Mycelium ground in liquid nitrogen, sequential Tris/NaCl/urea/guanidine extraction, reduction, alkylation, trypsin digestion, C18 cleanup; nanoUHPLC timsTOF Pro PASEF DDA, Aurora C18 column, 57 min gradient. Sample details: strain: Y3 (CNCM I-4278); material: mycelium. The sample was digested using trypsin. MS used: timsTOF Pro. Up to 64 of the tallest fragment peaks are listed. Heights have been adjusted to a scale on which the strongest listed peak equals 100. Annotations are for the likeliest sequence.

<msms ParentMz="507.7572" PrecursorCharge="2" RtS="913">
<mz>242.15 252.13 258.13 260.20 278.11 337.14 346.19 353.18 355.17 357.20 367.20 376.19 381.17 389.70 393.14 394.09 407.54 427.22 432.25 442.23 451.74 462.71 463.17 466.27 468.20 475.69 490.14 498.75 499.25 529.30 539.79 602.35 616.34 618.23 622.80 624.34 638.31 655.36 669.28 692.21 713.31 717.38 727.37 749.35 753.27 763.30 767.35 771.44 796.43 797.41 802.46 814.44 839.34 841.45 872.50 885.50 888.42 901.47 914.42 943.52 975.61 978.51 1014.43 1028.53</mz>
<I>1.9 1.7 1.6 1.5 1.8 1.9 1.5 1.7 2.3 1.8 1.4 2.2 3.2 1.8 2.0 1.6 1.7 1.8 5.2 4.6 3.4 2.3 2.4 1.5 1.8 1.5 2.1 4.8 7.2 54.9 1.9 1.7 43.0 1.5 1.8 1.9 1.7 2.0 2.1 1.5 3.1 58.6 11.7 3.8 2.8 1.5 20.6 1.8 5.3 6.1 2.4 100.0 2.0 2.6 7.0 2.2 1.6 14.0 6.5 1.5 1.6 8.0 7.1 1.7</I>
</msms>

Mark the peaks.
432.25	y4+
529.30	y5+ +P
616.34	y6+ +S
717.38	y7+ +T
814.44	y8+ +P
901.47	y9+ +S
796.43	y8-H2O+
797.41	y8-NH3+
442.23	y9-H2O++
468.20	b5-H2O+
499.25	parent-NH3++

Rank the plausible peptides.
#1 (+42.01)-ASPTSPTVGR (0.99)

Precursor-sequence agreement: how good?
Since the calculated m/z is 507.7644, the error works out to -14.1 ppm.

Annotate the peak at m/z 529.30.
The identity of the m/z 529.30 peak is y5+: the last 5 residues (PTVGR), charge 1+.

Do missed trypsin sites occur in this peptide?
None.

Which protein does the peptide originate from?
PH domain-containing protein (PDIGIT_LOCUS4831, A0A9W4UCK1), residues 2 to 11.